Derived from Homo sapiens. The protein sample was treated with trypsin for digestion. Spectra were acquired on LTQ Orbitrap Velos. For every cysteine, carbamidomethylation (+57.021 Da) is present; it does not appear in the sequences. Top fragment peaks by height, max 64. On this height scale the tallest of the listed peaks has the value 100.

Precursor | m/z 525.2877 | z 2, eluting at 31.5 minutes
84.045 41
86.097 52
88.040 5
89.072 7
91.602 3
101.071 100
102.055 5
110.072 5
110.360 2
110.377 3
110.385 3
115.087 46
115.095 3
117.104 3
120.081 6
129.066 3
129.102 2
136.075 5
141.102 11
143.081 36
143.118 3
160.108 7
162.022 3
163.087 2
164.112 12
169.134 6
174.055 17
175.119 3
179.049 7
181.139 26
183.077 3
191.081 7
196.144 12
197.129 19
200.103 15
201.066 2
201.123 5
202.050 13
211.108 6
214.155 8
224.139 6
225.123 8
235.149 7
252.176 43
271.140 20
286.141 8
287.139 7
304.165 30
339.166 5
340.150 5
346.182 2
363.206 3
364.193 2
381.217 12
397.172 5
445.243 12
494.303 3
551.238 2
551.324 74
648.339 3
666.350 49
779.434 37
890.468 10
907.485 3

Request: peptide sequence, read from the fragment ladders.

For precursor m/z 525.2877 and charge 2+: neutral mass 1048.561 Da.

y series (read from the C-terminus; start 19.018, water plus a proton):
y1 181.139: +162.121 = R(+6.02)
y2 252.176: +71.037 = A
y3 381.217: +129.041 = E
y4 494.303: +113.086 = L/I
y5 551.324: +57.021 = G
y6 666.350: +115.026 = D
y7 779.434: +113.084 = L/I
y8 907.485: +128.051 = Q
What is left from the last y ion to MH+: 142.08 = maybe A + A

b series read N-terminus first; origin at a proton (1.007):
b2 143.081: +142.074 = maybe A + A
b3 271.140: +128.059 = Q

Reading, N- to C-terminus: (142.074 Da)QLDGLEAR[+6.0201] (unresolved stretches are given as masses). Read L as L or I.

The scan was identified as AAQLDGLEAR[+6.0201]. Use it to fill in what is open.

142.074: AA, 142.074 by calculation
Calculated mass 1048.561 Da; observed 1048.561 Da.

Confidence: high, 99%
Fragment assignments: 84.045 (immonium E-H2O), 86.097 (immonium L/I), 88.040 (immonium D), 101.071 (immonium Q), 102.055 (immonium E), 115.087 (a2), 143.081 (b2), 164.112 (y1-NH3), 181.139 (y1), 200.103 (int. AQ), 235.149 (y2-NH3), 252.176 (y2), 271.140 (b3), 286.141 (int. LDG), 363.206 (y3-H2O), 364.193 (y3-NH3), 381.217 (y3), 445.243 (y8-H2O^2), 494.303 (y4), 551.324 (y5), 648.339 (y6-H2O), 666.350 (y6), 779.434 (y7), 890.468 (y8-NH3), 907.485 (y8)